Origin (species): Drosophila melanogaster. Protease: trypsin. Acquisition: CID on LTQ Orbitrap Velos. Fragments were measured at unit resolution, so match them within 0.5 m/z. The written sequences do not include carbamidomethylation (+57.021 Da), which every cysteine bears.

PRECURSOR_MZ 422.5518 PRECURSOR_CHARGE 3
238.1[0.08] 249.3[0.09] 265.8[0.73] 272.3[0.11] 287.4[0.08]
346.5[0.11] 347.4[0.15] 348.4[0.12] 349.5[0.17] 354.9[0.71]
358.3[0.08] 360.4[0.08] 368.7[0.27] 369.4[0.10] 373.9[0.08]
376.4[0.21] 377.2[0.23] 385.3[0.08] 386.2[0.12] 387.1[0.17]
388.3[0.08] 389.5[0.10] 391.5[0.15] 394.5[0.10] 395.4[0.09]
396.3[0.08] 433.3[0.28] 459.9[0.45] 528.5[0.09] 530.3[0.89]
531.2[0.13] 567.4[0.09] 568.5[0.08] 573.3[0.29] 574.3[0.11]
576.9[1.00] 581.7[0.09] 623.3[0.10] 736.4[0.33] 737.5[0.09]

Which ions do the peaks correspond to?
265.8 y5^2+, 287.4 b5^2+, 347.4 y6^2+, 368.7 b6^2+, 376.4 y3, 433.3 y4, 459.9 y8^2+, 528.5 y9^2+, 530.3 y5, 531.2 y5 isotope, 573.3 b5, 574.3 b5 isotope, 576.9 y10^2+, 736.4 b6, 737.5 b6 isotope

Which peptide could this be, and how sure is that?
{"IPHPQYPGNSR": "99%"}

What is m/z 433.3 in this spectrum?
m/z 433.3 is labelled y4, which refers to the last 4 residues (GNSR), charge 1+.

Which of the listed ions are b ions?
b5 and b6.

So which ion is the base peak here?
You are looking at y10^2+ at m/z 576.9, which corresponds to the last 10 residues (PHPQYPGNSR), charge 2+.